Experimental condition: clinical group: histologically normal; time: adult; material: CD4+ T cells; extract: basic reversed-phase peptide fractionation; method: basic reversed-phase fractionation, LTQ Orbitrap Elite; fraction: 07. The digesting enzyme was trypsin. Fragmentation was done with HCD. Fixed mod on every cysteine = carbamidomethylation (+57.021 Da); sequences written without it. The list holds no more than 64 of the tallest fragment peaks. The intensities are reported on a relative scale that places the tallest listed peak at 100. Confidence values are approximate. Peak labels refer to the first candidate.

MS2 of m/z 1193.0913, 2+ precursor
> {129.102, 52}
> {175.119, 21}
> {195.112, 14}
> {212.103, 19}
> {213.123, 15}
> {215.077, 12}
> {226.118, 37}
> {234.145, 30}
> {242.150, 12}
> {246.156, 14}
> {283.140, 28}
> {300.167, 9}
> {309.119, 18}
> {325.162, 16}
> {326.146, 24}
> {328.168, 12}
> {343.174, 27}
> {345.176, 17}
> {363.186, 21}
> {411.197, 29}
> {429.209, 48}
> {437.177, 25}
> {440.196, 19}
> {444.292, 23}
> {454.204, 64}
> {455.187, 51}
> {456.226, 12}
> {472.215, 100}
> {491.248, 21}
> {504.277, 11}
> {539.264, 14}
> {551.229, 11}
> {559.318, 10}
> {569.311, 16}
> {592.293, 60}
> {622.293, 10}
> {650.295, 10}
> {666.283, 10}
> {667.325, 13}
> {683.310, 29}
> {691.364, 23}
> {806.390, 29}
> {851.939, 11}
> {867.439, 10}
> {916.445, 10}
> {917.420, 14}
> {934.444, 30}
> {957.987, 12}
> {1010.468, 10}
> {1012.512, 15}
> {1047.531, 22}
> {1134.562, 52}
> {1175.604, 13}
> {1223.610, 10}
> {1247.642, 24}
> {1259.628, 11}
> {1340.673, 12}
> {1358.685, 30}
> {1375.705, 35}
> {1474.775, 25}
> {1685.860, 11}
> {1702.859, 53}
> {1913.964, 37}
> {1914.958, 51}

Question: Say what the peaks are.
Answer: 234.145 y2 +SK; 363.186 y3 +E; 491.248 y4 +Q; 592.293 y5 +T; 691.364 y6 +V; 806.390 y7 +D; 934.444 y8 +Q; 1047.531 y9 +I; 1134.562 y10 +S; 1247.642 y11 +L; 1375.705 y12 +Q; 1474.775 y13 +V; 1702.859 y15 +PM; 851.939 y15++; 1913.964 y17 +PN; 215.077 b2 +(carb)-GN; 343.174 b3 +K; 472.215 b4 +E; 683.310 b6 +PN; 1010.468 b9 +PMV; 129.102 y1-H2O; 345.176 y3-H2O; 916.445 y8-H2O; 917.420 y8-NH3; 1358.685 y12-NH3; 1685.860 y15-NH3; 325.162 b3-H2O; 326.146 b3-NH3; 454.204 b4-H2O; 455.187 b4-NH3; 666.283 b6-NH3; 212.103 int PN; 242.150 int QL; 328.168 int PMV; 440.196 int PNPM; 456.226 int PMVQ; 539.264 int PNPMV; 569.311 int PMVQL; 667.325 int PNPMVQ; 1914.958 y17 iso1

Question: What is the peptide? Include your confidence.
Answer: (carb)-GNKEPNPMVQLSIQDVTQESK
Confidence: 99%

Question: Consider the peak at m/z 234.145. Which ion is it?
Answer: m/z 234.145, ion y2, the last 2 residues (SK), charge 1+.